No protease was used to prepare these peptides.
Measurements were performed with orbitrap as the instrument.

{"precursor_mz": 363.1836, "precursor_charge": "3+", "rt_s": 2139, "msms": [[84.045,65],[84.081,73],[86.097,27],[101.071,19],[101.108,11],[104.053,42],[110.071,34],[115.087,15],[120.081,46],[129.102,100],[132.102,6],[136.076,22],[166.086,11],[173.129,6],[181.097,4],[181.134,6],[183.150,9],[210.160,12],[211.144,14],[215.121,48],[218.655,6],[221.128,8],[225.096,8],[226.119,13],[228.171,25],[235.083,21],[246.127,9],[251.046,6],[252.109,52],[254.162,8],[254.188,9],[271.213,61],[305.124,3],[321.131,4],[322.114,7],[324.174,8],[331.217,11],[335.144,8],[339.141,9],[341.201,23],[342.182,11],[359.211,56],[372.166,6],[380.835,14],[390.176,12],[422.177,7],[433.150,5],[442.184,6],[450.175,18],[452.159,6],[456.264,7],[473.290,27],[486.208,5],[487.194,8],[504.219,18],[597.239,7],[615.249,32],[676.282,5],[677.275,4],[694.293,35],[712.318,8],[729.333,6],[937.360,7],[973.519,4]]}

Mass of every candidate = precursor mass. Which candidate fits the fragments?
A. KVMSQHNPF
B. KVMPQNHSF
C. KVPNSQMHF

Select B (KVMPQNHSF).

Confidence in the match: firm
Fragment annotation: 84.045 -> imm. Q-NH3, 84.081 -> imm. K-NH3, 101.071 -> imm. Q, 101.108 -> a1+, 104.053 -> imm. M, 110.071 -> imm. H, 120.081 -> imm. F, 166.086 -> y1+, 210.160 -> b2-H2O+, 211.144 -> b2-NH3+, 228.171 -> b2+, 321.131 -> NHS-H2O internal, 331.217 -> a3+, 339.141 -> NHS internal, 341.201 -> b3-H2O+, 342.182 -> b3-NH3+, 359.211 -> b3+, 372.166 -> y3-H2O+, 390.176 -> y3+, 422.177 -> y7-NH3++, 456.264 -> b4+, 486.208 -> y4-H2O+, 487.194 -> y4-NH3+, 504.219 -> y4+, 615.249 -> y5-NH3+, 729.333 -> y6+